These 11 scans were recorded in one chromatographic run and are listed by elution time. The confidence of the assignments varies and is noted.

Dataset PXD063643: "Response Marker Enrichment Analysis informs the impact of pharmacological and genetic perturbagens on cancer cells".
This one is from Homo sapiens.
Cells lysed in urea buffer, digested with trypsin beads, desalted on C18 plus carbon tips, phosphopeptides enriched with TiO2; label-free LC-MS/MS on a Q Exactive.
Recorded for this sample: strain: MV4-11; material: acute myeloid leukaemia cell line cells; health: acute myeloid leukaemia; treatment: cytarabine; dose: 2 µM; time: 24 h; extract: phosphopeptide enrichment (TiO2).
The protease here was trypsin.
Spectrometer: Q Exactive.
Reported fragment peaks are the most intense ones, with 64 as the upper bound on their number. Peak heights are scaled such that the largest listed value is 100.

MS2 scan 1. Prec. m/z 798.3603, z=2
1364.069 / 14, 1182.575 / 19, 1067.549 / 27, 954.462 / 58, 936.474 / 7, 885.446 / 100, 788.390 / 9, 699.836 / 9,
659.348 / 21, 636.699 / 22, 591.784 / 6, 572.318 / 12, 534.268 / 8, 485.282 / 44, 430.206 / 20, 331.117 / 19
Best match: VTNDIS[Phospho]PESSPGVGR at M+1
Confidence: 0.98
Not ruled out: none found
Chemical formula: C62H104N19O28P
Calculated monoisotopic mass: 1593.7036 Da
Share of listed intensity explained: 74%
Source protein: Pericentriolar material 1 protein (PCM1, Q15154)
Species: Homo sapiens
Observed mass: 1594.706 Da (M+1 peak)
Fragment annotation:
1364.069 / 14 "unknown", 1182.575 / 19 "y12-H3PO4", 1067.549 / 27 "y11-H3PO4", 954.462 / 58 "y10-H3PO4", 936.474 / 7 "unknown", 885.446 / 100 "y9", 788.390 / 9 "y8", 699.836 / 9 "unknown",
659.348 / 21 "y7", 636.699 / 22 "unknown", 591.784 / 6 "unknown", 572.318 / 12 "y6", 534.268 / 8 "unknown", 485.282 / 44 "y5", 430.206 / 20 "unknown", 331.117 / 19 "unknown"

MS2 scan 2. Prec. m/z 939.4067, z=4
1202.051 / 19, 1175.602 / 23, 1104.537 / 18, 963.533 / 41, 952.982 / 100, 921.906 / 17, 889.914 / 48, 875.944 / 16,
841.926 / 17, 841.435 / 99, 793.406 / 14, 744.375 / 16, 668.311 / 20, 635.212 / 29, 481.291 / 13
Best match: KYSSS[Phospho]VSEQDSGLDGMPGS[Phospho]PPPSQPDPEHLDKPK at M+1
Confidence: 0.10
Not ruled out: KYSS[Phospho]SVSEQDSGLDGMPGS[Phospho]PPPSQPDPEHLDKPK at M+1 (confidence 0.10); KYSSSVS[Phospho]EQDSGLDGMPGS[Phospho]PPPSQPDPEHLDKPK at M+1 (confidence 0.10); KYS[Phospho]SSVSEQDSGLDGMPGS[Phospho]PPPSQPDPEHLDKPK at M+1 (confidence 0.10)
Positional isomers that this scan does not fully resolve.
Observed mass: 3753.598 Da (M+1 peak)
Fragment annotation for the first candidate:
1202.051 / 19 "unknown", 1175.602 / 23 "y10", 1104.537 / 18 "unknown", 963.533 / 41 "y8", 952.982 / 100 "y18-H3PO4(2+)", 921.906 / 17 "unknown", 889.914 / 48 "unknown", 875.944 / 16 "y16-H3PO4(2+)",
841.926 / 17 "unknown", 841.435 / 99 "y15(2+)", 793.406 / 14 "unknown", 744.375 / 16 "y13(2+)", 668.311 / 20 "y18(3+)", 635.212 / 29 "unknown", 481.291 / 13 "unknown"

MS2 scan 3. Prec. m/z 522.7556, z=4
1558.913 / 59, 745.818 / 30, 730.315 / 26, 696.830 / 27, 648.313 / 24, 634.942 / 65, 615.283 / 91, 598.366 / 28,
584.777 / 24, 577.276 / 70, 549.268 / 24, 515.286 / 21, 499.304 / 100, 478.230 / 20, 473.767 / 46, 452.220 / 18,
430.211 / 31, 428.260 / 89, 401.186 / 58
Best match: RTDGFAEAIHS[Phospho]PQVAGVPR
Confidence: 0.90
Not ruled out: none found
Chemical formula: C87H139N28O30P
Calculated monoisotopic mass: 2086.9950 Da
Share of listed intensity explained: 49%
Source protein: Nucleoprotein TPR (TPR, P12270)
Species: Homo sapiens
Observed mass: 2086.993 Da
Fragment annotation:
1558.913 / 59 "unknown", 745.818 / 30 "b13(2+)", 730.315 / 26 "unknown", 696.830 / 27 "b13-H3PO4(2+)", 648.313 / 24 "b6", 634.942 / 65 "unknown", 615.283 / 91 "unknown", 598.366 / 28 "y6",
584.777 / 24 "unknown", 577.276 / 70 "b5", 549.268 / 24 "unknown", 515.286 / 21 "y10-H3PO4(2+)", 499.304 / 100 "y5", 478.230 / 20 "unknown", 473.767 / 46 "unknown", 452.220 / 18 "unknown",
430.211 / 31 "b4", 428.260 / 89 "y4", 401.186 / 58 "unknown"

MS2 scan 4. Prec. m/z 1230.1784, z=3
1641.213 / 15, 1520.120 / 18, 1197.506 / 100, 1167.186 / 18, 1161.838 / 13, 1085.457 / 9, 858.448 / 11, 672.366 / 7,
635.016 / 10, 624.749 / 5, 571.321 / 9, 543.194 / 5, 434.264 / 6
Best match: KIALESEGRPEEQMES[Phospho]DNC[Carbamidomethyl]SGGDDDWTHLSSK at M+1
Confidence: 0.20
Not ruled out: KIALESEGRPEEQMESDNC[Carbamidomethyl]S[Phospho]GGDDDWTHLSSK at M+1 (confidence 0.20); KIALES[Phospho]EGRPEEQMESDNC[Carbamidomethyl]SGGDDDWTHLSSK at M+1 (confidence 0.20)
Positional isomers that this scan does not fully resolve.
Observed mass: 3687.513 Da (M+1 peak)
Fragment annotation for the first candidate:
1641.213 / 15 "unknown", 1520.120 / 18 "unknown", 1197.506 / 100 "unknown", 1167.186 / 18 "unknown", 1161.838 / 13 "unknown", 1085.457 / 9 "unknown", 858.448 / 11 "y7", 672.366 / 7 "y6",
635.016 / 10 "unknown", 624.749 / 5 "unknown", 571.321 / 9 "y5", 543.194 / 5 "unknown", 434.264 / 6 "y4"

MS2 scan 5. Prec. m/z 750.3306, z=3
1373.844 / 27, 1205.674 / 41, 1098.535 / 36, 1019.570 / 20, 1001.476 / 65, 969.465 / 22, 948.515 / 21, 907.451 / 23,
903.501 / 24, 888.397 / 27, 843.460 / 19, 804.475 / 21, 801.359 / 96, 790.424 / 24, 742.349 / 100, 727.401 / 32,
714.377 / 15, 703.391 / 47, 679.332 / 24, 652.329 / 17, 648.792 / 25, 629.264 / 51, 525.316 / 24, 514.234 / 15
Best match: S[Phospho]KSLC[Carbamidomethyl]HDEIENLLDSDHR at M+1
Confidence: 0.50
Not ruled out: SKS[Phospho]LC[Carbamidomethyl]HDEIENLLDSDHR at M+1 (confidence 0.35)
Positional isomers that this scan does not fully resolve.
Source protein: M-phase inducer phosphatase 2 (CDC25B, P30305)
Species: Homo sapiens
Observed mass: 2247.970 Da (M+1 peak)
Fragment annotation for the first candidate:
1373.844 / 27 "unknown", 1205.674 / 41 "unknown", 1098.535 / 36 "y9", 1019.570 / 20 "unknown", 1001.476 / 65 "unknown", 969.465 / 22 "y8", 948.515 / 21 "unknown", 907.451 / 23 "unknown",
903.501 / 24 "unknown", 888.397 / 27 "unknown", 843.460 / 19 "unknown", 804.475 / 21 "unknown", 801.359 / 96 "b13-H2O(2+)", 790.424 / 24 "unknown", 742.349 / 100 "y6", 727.401 / 32 "unknown",
714.377 / 15 "unknown", 703.391 / 47 "unknown", 679.332 / 24 "unknown", 652.329 / 17 "unknown", 648.792 / 25 "unknown", 629.264 / 51 "y5", 525.316 / 24 "unknown", 514.234 / 15 "y4"

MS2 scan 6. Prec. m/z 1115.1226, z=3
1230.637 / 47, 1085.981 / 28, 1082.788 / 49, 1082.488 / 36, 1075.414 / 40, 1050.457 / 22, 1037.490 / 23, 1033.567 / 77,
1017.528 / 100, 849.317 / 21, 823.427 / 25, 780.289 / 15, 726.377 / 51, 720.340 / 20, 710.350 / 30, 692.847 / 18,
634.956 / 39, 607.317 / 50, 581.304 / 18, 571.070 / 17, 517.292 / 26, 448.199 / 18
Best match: KGFN[Deamidated]GC[Carbamidomethyl]DS[Phospho]PEPDGEDS[Phospho]LEQSPLLEDKYR
Confidence: 0.75
Not ruled out: KGFNGC[Carbamidomethyl]DS[Phospho]PEPDGEDSLEQS[Phospho]PLLEDKYR at M+1 (confidence 0.10)
Source protein: Myocyte-specific enhancer factor 2D (MEF2D, Q14814)
Species: Homo sapiens
Observed mass: 3342.346 Da
Fragment annotation for the first candidate:
1230.637 / 47 "y10-H2O", 1085.981 / 28 "y18(2+)", 1082.788 / 49 "unknown", 1082.488 / 36 "unknown", 1075.414 / 40 "b10-H3PO4", 1050.457 / 22 "unknown", 1037.490 / 23 "unknown", 1033.567 / 77 "y8",
1017.528 / 100 "unknown", 849.317 / 21 "b8-H3PO4", 823.427 / 25 "y6", 780.289 / 15 "b7", 726.377 / 51 "unknown", 720.340 / 20 "unknown", 710.350 / 30 "y5", 692.847 / 18 "unknown",
634.956 / 39 "unknown", 607.317 / 50 "unknown", 581.304 / 18 "y4", 571.070 / 17 "unknown", 517.292 / 26 "y8(2+)", 448.199 / 18 "unknown"

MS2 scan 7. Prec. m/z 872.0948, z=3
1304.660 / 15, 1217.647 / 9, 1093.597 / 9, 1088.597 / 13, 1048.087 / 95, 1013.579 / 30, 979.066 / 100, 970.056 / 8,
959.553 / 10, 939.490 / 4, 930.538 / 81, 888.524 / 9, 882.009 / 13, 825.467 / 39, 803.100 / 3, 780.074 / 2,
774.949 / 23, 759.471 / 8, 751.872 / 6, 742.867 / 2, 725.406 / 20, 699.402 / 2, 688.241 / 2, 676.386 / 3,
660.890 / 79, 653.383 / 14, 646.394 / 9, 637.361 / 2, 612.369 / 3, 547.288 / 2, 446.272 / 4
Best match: SGGEC[Carbamidomethyl]S[Phospho]PPLTVEPPVRPLSATLNR
Confidence: 0.90
Not ruled out: none found
Chemical formula: C108H181N32O39PS
Calculated monoisotopic mass: 2613.2622 Da
Share of listed intensity explained: 65%
Source protein: Transport and Golgi organization protein 1 homolog (MIA3, Q5JRA6)
Species: Homo sapiens
Observed mass: 2613.263 Da
Fragment annotation:
1304.660 / 15 "unknown", 1217.647 / 9 "unknown", 1093.597 / 9 "y20-H3PO4(2+)", 1088.597 / 13 "unknown", 1048.087 / 95 "unknown", 1013.579 / 30 "y19-H3PO4(2+)", 979.066 / 100 "y18(2+)", 970.056 / 8 "y18-H2O(2+)",
959.553 / 10 "unknown", 939.490 / 4 "unknown", 930.538 / 81 "y17(2+)", 888.524 / 9 "unknown", 882.009 / 13 "y16(2+)", 825.467 / 39 "y15(2+)", 803.100 / 3 "unknown", 780.074 / 2 "unknown",
774.949 / 23 "y14(2+)", 759.471 / 8 "unknown", 751.872 / 6 "unknown", 742.867 / 2 "unknown", 725.406 / 20 "y13(2+)", 699.402 / 2 "unknown", 688.241 / 2 "unknown", 676.386 / 3 "unknown",
660.890 / 79 "y12(2+)", 653.383 / 14 "unknown", 646.394 / 9 "unknown", 637.361 / 2 "unknown", 612.369 / 3 "y11(2+)", 547.288 / 2 "unknown", 446.272 / 4 "unknown"

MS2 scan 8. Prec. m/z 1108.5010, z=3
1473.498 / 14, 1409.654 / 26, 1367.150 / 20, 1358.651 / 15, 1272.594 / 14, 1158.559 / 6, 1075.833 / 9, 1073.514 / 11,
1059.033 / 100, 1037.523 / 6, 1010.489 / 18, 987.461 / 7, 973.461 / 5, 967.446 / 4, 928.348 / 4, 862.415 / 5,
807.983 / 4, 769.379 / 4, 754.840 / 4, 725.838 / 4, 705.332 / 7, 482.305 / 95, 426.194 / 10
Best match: S[Phospho]PVKPMDSITS[Phospho]PSIAELHNSVTNC[Carbamidomethyl]DPPLR at M+1
Confidence: 0.40
Not ruled out: S[Phospho]PVKPMDS[Phospho]ITSPSIAELHNSVTNC[Carbamidomethyl]DPPLR at M+1 (confidence 0.10); S[Phospho]PVKPMDSIT[Phospho]SPSIAELHNSVTNC[Carbamidomethyl]DPPLR at M+1 (confidence 0.05)
Positional isomers that this scan does not fully resolve.
Observed mass: 3322.481 Da (M+1 peak)
Fragment annotation for the first candidate:
1473.498 / 14 "unknown", 1409.654 / 26 "y12", 1367.150 / 20 "y25-H3PO4(2+)", 1358.651 / 15 "unknown", 1272.594 / 14 "y11", 1158.559 / 6 "y10", 1075.833 / 9 "unknown", 1073.514 / 11 "unknown",
1059.033 / 100 "unknown", 1037.523 / 6 "unknown", 1010.489 / 18 "y18(2+)", 987.461 / 7 "unknown", 973.461 / 5 "unknown", 967.446 / 4 "unknown", 928.348 / 4 "unknown", 862.415 / 5 "unknown",
807.983 / 4 "unknown", 769.379 / 4 "unknown", 754.840 / 4 "unknown", 725.838 / 4 "unknown", 705.332 / 7 "y12(2+)", 482.305 / 95 "y4", 426.194 / 10 "unknown"

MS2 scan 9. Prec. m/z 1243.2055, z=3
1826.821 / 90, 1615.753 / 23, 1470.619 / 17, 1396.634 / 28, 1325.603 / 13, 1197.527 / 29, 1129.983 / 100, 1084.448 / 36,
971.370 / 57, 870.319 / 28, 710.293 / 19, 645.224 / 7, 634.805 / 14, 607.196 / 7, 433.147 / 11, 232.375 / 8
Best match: LGTPEAN[Deamidated]GQEENDLPPGT[Phospho]PDAFAQLLTC[Carbamidomethyl]PYC[Carbamidomethyl]DR
Confidence: 0.45
Not ruled out: LGTPEANGQEENDLPPGT[Phospho]PDAFAQLLTC[Carbamidomethyl]PYC[Carbamidomethyl]DR at M+1 (confidence 0.30); LGTPEANGQEEN[Deamidated]DLPPGT[Phospho]PDAFAQLLTC[Carbamidomethyl]PYC[Carbamidomethyl]DR (confidence 0.10)
A deamidated peptide is hard to tell from a heavier isotope of the unmodified one.
Source protein: Zinc finger E-box-binding homeobox 2 (ZEB2, O60315)
Species: Homo sapiens
Observed mass: 3726.595 Da
Fragment annotation for the first candidate:
1826.821 / 90 "y15", 1615.753 / 23 "unknown", 1470.619 / 17 "unknown", 1396.634 / 28 "y11", 1325.603 / 13 "y10", 1197.527 / 29 "y9", 1129.983 / 100 "y19(2+)", 1084.448 / 36 "y8",
971.370 / 57 "y7", 870.319 / 28 "y6", 710.293 / 19 "y5", 645.224 / 7 "int. PPGT[Phospho]PD", 634.805 / 14 "unknown", 607.196 / 7 "unknown", 433.147 / 11 "y3-NH3", 232.375 / 8 "unknown"

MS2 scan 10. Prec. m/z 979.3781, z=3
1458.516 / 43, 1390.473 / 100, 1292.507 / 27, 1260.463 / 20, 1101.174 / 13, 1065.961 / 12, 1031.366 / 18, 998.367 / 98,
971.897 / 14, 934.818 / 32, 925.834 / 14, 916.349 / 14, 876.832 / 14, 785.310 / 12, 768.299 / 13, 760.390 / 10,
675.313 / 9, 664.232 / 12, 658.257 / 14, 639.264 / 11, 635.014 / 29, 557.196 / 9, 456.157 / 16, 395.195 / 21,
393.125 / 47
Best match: S[Phospho]PQPPAEEDEDDFDDTLVAIDTYNC[Carbamidomethyl]
Confidence: 0.90
Not ruled out: none found
Chemical formula: C120H175N28O54PS
Calculated monoisotopic mass: 2935.1267 Da
Share of listed intensity explained: 38%
Source protein: Heterogeneous nuclear ribonucleoprotein U-like protein 1 (HNRNPUL1, Q9BUJ2)
Species: Homo sapiens
Observed mass: 2935.112 Da
Fragment annotation:
1458.516 / 43 "unknown", 1390.473 / 100 "b12", 1292.507 / 27 "b12-H3PO4", 1260.463 / 20 "unknown", 1101.174 / 13 "unknown", 1065.961 / 12 "unknown", 1031.366 / 18 "b9", 998.367 / 98 "unknown",
971.897 / 14 "unknown", 934.818 / 32 "unknown", 925.834 / 14 "unknown", 916.349 / 14 "b8", 876.832 / 14 "unknown", 785.310 / 12 "y6", 768.299 / 13 "y6-NH3", 760.390 / 10 "unknown",
675.313 / 9 "unknown", 664.232 / 12 "unknown", 658.257 / 14 "b6", 639.264 / 11 "int. PPAEED", 635.014 / 29 "unknown", 557.196 / 9 "y4", 456.157 / 16 "y3", 395.195 / 21 "unknown",
393.125 / 47 "unknown"

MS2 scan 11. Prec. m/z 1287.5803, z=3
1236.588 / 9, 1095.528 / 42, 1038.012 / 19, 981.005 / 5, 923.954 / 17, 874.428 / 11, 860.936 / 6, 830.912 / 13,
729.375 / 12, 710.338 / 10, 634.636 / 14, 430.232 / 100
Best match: NRPEERPTFEYIQSVLDDFYTATESQY[Phospho]QQQP at M+1
Confidence: 0.20
Not ruled out: NRPEERPTFEYIQSVLDDFY[Phospho]TATESQYQQQP at M+1 (confidence 0.15); NRPEERPTFEYIQSVLDDFYTATES[Phospho]QYQQQP at M+1 (confidence 0.10); NRPEERPTFEYIQSVLDDFYTAT[Phospho]ESQYQQQP at M+1 (confidence 0.05)
Positional isomers that this scan does not fully resolve.
Observed mass: 3859.719 Da (M+1 peak)
Fragment annotation for the first candidate:
1236.588 / 9 "unknown", 1095.528 / 42 "b18(2+)", 1038.012 / 19 "b17(2+)", 981.005 / 5 "unknown", 923.954 / 17 "b15(2+)", 874.428 / 11 "b14(2+)", 860.936 / 6 "unknown", 830.912 / 13 "b13(2+)",
729.375 / 12 "unknown", 710.338 / 10 "b11(2+)", 634.636 / 14 "unknown", 430.232 / 100 "unknown"